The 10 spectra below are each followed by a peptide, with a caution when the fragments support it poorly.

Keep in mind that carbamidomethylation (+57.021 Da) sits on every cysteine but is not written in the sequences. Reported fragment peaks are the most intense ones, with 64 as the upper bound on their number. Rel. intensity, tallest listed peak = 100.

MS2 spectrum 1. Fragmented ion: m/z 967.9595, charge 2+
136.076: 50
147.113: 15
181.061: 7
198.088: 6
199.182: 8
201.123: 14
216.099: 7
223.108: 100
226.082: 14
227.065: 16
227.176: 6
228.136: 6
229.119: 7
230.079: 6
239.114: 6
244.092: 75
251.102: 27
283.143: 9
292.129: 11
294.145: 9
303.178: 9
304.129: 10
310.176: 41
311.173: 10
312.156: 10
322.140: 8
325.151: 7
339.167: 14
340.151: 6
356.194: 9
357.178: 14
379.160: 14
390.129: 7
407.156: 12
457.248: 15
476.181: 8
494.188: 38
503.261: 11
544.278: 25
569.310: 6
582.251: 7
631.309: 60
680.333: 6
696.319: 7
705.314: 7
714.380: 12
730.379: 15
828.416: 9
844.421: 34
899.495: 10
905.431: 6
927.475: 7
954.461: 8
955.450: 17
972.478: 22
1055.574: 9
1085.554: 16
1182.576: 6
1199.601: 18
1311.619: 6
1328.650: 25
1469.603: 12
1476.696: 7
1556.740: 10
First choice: SYQDIENLQNVSSFYK
ID confidence: very strong
Peak annotations: imm. Y = 136.076, y1 = 147.113, internal-DI-CO = 201.123, internal-QD-CO = 216.099, a2 = 223.108, internal-NL = 228.136, internal-DI = 229.119, internal-QD = 244.092, b2 = 251.102, internal-YQ = 292.129, internal-SSF-H2O = 304.129, y2 = 310.176, internal-SSF = 322.140, internal-NLQ = 356.194, internal-QDI = 357.178, b3 = 379.160, internal-YQD = 407.156, y3 = 457.248, b4-H2O = 476.181, b4 = 494.188, y4 = 544.278, y5 = 631.309, y6 = 730.379, y7 = 844.421, y8-H2O = 954.461, y8-NH3 = 955.450, y8 = 972.478, y9 = 1085.554, y10-NH3 = 1182.576, y10 = 1199.601, y11-NH3 = 1311.619, y11 = 1328.650, y13 = 1556.740

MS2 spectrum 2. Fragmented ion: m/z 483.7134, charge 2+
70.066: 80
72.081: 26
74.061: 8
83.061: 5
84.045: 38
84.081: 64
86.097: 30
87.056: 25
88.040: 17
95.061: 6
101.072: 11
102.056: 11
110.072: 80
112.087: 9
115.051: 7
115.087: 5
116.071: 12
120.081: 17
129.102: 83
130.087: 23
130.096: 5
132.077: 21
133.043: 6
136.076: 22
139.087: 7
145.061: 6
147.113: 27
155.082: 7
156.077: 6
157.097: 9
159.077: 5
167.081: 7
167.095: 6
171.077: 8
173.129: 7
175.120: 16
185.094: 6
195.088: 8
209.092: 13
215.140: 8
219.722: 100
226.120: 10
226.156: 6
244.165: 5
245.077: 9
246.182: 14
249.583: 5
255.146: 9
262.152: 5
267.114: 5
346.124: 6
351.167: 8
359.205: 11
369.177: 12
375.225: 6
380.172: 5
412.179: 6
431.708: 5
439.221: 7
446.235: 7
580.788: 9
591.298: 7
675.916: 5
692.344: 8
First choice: NCTTDEVK
ID confidence: moderate
Peak annotations: imm. V = 72.081, imm. T = 74.061, imm. E-H2O = 84.045, imm. K-NH3 = 84.081, a1 = 87.056, imm. D = 88.040, imm. E = 102.056, y1-H2O = 129.102, y1-NH3 = 130.087, imm. C(cam) = 133.043, y1 = 147.113, y2 = 246.182, y3 = 375.225, y5 = 591.298, y6 = 692.344

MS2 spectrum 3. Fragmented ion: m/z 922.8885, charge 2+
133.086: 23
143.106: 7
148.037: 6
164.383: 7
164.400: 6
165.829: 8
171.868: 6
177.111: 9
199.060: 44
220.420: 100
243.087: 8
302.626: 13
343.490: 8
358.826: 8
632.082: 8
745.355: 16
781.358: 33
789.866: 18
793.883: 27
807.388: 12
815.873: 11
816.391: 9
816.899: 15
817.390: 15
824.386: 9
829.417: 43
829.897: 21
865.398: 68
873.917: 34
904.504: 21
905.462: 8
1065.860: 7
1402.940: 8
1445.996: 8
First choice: no reliable match

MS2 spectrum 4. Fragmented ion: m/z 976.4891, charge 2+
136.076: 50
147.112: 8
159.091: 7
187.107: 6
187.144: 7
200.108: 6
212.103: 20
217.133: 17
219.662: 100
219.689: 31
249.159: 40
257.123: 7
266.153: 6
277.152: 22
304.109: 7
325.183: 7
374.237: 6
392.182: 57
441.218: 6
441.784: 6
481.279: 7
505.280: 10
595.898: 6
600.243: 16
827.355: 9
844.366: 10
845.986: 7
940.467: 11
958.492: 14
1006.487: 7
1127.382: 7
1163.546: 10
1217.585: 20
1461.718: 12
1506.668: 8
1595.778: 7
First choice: YLDVPFPNLCDIMNLK
ID confidence: strong
Peak annotations: imm. Y = 136.076, y1 = 147.112, internal-PN = 212.103, a2 = 249.159, b2 = 277.152, internal-PNL = 325.183, y3 = 374.237, b3 = 392.182, y4 = 505.280, internal-PNLCD = 600.243, y8 = 1006.487, y10 = 1217.585, y12 = 1461.718

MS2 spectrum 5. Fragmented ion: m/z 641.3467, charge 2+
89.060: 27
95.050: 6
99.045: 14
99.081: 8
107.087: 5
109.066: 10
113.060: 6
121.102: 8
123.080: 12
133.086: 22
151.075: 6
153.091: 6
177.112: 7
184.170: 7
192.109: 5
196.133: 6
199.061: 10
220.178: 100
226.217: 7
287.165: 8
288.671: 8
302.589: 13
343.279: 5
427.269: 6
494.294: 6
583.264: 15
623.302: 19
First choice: unidentified

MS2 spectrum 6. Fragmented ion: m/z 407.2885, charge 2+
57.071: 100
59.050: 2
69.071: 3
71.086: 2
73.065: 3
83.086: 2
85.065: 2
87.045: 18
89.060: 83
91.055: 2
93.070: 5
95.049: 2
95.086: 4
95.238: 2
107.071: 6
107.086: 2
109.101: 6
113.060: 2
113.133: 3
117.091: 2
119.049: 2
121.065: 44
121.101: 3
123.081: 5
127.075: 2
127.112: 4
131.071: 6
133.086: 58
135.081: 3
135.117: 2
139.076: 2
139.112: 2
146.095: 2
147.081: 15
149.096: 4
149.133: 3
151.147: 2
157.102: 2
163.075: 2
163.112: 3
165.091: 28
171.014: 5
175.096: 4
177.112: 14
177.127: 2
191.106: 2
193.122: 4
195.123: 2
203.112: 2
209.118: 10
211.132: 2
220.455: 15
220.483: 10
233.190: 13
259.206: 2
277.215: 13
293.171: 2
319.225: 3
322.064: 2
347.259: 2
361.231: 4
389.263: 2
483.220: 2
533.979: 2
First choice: unassigned

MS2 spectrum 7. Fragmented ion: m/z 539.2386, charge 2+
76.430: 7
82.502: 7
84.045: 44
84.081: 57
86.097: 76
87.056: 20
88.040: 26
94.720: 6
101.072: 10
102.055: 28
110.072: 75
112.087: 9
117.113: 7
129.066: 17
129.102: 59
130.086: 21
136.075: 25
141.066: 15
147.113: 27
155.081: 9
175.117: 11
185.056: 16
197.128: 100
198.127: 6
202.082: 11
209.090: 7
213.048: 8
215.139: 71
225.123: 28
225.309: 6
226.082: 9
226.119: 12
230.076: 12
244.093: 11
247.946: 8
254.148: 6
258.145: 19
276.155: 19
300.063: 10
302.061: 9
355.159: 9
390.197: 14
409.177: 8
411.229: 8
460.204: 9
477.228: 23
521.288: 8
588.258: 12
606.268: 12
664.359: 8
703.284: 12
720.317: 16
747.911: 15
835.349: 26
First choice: ELDNESNEK
ID confidence: very strong
Peak annotations: imm. E-H2O = 84.045, imm. K-NH3 = 84.081, imm. L/I = 86.097, imm. N = 87.056, imm. D = 88.040, a1 = 102.055, y1-H2O = 129.102, y1-NH3 = 130.086, y1 = 147.113, a2 = 215.139, b2-H2O = 225.123, y2-H2O = 258.145, y2 = 276.155, y3 = 390.197, y7-H2O(2+) = 409.177, y4-NH3 = 460.204, y4 = 477.228, y5-H2O = 588.258, y5 = 606.268, y6-NH3 = 703.284, y6 = 720.317, y7 = 835.349

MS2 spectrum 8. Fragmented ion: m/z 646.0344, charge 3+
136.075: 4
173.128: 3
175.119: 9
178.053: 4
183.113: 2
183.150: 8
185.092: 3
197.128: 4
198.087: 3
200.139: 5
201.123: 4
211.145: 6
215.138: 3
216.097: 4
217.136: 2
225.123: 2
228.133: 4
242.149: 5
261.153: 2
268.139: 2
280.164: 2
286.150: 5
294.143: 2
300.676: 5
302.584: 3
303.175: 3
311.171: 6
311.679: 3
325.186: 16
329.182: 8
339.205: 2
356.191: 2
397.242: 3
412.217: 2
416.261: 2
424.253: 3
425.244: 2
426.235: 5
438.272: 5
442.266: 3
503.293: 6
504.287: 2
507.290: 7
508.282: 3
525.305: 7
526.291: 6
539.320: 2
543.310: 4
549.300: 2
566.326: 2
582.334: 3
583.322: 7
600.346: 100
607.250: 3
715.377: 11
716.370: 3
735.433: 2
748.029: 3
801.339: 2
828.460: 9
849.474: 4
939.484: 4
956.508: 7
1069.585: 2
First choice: unidentified

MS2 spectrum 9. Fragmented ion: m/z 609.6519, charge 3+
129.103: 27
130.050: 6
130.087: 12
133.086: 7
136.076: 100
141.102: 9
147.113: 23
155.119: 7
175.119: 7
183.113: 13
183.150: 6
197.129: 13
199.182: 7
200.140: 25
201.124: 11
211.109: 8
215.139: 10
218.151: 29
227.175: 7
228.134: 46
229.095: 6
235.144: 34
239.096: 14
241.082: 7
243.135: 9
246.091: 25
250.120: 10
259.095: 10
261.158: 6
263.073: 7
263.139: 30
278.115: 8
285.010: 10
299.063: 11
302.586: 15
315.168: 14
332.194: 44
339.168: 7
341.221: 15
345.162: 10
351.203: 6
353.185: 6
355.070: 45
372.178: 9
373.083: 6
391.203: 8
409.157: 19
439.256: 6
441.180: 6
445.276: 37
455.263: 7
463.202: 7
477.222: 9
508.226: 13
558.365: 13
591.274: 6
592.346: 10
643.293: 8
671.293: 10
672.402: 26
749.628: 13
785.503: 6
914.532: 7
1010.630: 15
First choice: YVMNYLEEINLLNAK
ID confidence: very strong
Peak annotations: y1-H2O = 129.103, y1-NH3 = 130.087, imm. Y = 136.076, y1 = 147.113, internal-LL-CO = 199.182, y2-H2O = 200.140, y2-NH3 = 201.124, internal-LE-CO = 215.139, y2 = 218.151, internal-LL = 227.175, internal-IN = 228.134, a2 = 235.144, internal-EE-H2O = 241.082, internal-LE = 243.135, internal-MN = 246.091, internal-NY-CO = 250.120, internal-EE = 259.095, b2 = 263.139, internal-NY = 278.115, y3-NH3 = 315.168, y3 = 332.194, internal-INL = 341.221, internal-VMN = 345.162, internal-LEE = 372.178, internal-MNY = 409.157, y4 = 445.276, internal-NLLN = 455.263, b4 = 508.226, y5 = 558.365, a5 = 643.293, b5 = 671.293, y6 = 672.402, y7 = 785.503, y8 = 914.532

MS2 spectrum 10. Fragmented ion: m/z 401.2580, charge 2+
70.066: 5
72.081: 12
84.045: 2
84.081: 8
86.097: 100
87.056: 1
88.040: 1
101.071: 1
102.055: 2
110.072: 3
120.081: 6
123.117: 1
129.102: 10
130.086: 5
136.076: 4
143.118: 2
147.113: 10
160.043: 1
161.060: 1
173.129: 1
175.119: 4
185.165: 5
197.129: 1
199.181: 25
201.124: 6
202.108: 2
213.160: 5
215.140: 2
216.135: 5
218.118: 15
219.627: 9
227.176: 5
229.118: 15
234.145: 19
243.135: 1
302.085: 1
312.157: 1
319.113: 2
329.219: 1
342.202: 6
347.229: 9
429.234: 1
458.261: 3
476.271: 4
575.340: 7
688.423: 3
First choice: LLVELSK
ID confidence: strong
Peak annotations: imm. V = 72.081, imm. E-H2O = 84.045, imm. K-NH3 = 84.081, imm. L/I = 86.097, imm. E = 102.055, y1-H2O = 129.102, y1-NH3 = 130.086, y1 = 147.113, internal-LS-CO = 173.129, internal-LV-CO = 185.165, a2 = 199.181, internal-LS = 201.124, internal-LV = 213.160, internal-EL-CO = 215.140, y2-H2O = 216.135, b2 = 227.176, internal-VE = 229.118, y2 = 234.145, internal-EL = 243.135, y3-H2O = 329.219, internal-LVE = 342.202, y3 = 347.229, internal-VELS = 429.234, y4-H2O = 458.261, y4 = 476.271, y5 = 575.340, y6 = 688.423

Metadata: The biological source of the sample is Plasmodium falciparum 3D7. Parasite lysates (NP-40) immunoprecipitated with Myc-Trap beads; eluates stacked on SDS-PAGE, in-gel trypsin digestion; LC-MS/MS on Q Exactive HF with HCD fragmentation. Experimental condition: genotype: episomal PfRbx1-myc expression; treatment: Myc-Trap immunoprecipitation; extract: anti-Myc immunoprecipitate eluate. Proteins were cut into peptides with trypsin. MS2 spectra: HCD, acquired on Q Exactive HF.